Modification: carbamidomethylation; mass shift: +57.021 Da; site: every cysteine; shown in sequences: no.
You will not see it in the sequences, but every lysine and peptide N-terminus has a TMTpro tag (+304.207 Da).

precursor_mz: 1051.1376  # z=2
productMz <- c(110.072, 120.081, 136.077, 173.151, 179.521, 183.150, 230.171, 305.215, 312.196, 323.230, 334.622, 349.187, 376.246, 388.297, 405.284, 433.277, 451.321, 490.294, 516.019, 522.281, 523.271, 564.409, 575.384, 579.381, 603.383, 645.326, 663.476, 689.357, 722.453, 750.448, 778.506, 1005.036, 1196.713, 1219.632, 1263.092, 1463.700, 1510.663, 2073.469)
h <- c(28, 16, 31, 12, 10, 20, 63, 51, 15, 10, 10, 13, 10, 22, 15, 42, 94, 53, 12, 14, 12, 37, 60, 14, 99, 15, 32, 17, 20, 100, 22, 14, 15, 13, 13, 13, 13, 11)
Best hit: QGIFPITYVDVLK [high, 99%]
PTMs: only the fixed ones | Chemical formula: C88[13C]14H163N17[15N]4O25 | Mass error: +6.0 ppm | Share of listed intensity explained: 66% | Bond coverage: 8 of 12 | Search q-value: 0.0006 | Measured neutral mass: 2100.261 Da | Residues the ladder does not order: P5-V9
Labelled peaks: b4 (750.448), b3 (603.383), y1 (451.321), a3 (575.384), b2 (490.294), intact tag (305.215), b1 (433.277), y2 (564.409), y3 (663.476), imm(Y) (136.077), y4 (778.506), a4 (722.453), int(PITYVD) (689.357), imm(F) (120.081), a1 (405.284), int(PIT) (312.196)

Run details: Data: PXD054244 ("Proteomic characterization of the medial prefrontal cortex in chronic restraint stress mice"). Sample source (organism): Mus musculus. Recorded for this sample: material: medial prefrontal cortex. Protein cleavage by trypsin. Measured on Orbitrap Fusion Lumos.